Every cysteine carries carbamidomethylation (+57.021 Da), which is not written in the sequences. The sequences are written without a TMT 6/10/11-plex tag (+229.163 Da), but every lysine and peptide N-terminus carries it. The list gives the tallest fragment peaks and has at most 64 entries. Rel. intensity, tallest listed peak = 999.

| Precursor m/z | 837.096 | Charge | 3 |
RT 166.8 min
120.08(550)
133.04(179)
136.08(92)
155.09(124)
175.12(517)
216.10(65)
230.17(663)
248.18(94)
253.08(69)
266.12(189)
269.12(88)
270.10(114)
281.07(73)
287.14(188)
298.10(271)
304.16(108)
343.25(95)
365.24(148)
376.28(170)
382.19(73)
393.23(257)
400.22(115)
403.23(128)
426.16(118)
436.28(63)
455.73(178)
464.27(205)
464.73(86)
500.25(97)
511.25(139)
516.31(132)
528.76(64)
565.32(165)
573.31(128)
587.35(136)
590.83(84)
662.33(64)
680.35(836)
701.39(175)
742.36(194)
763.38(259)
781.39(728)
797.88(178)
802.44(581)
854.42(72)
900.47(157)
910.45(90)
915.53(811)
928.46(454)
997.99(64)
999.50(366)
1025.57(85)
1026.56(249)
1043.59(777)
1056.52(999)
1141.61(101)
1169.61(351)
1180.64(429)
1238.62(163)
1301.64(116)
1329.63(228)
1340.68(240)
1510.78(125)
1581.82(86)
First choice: YATDTFAGLCHQLTNALVER
Probability correct: 0.99
Theoretical neutral mass: 2508.2634 Da
Matched intensity: 87%
Cleavages seen: 19 of 19
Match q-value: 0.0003
Observed mass: 2508.266 Da
Residues whose order the peaks leave open: none
Labelled peaks: 120.08 -> Imm-F; 133.04 -> Imm-C(cam); 136.08 -> Imm-Y; 175.12 -> y1; 216.10 -> int. TN; 230.17 -> cleaved tag; 266.12 -> int. HQ; 270.10 -> int. CH-28; 287.14 -> y2-17; 298.10 -> int. CH; 304.16 -> y2; 365.24 -> a1; 393.23 -> b1; 400.22 -> int. LTNA; 403.23 -> y3; 426.16 -> int. CHQ; 436.28 -> a2; 464.27 -> b2; 516.31 -> y4; 565.32 -> b3; 587.35 -> y5; 590.83 -> y10^2; 680.35 -> b4; 701.39 -> y6; 763.38 -> b5-18; 781.39 -> b5; 797.88 -> b12^2; 802.44 -> y7; 854.42 -> b13^2; 900.47 -> a6; 910.45 -> b6-18; 915.53 -> y8; 928.46 -> b6; 999.50 -> b7; 1025.57 -> y9-18; 1026.56 -> y9-17; 1043.59 -> y9; 1056.52 -> b8; 1141.61 -> a9; 1169.61 -> b9; 1180.64 -> y10; 1301.64 -> a10; 1329.63 -> b10; 1340.68 -> y11; 1510.78 -> y13; 1581.82 -> y14

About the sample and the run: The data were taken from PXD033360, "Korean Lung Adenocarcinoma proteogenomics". Species sampled: Homo sapiens. Sample details: material: lung tissue; clinical group: never-smoker lung adenocarcinoma without EGFR or ALK alteration; extract: tryptic peptides, high-pH reversed-phase fraction, global proteome; fraction: 8. Proteolysis was carried out with trypsin. The fragmentation method was HCD, and the measurements were made on Q Exactive.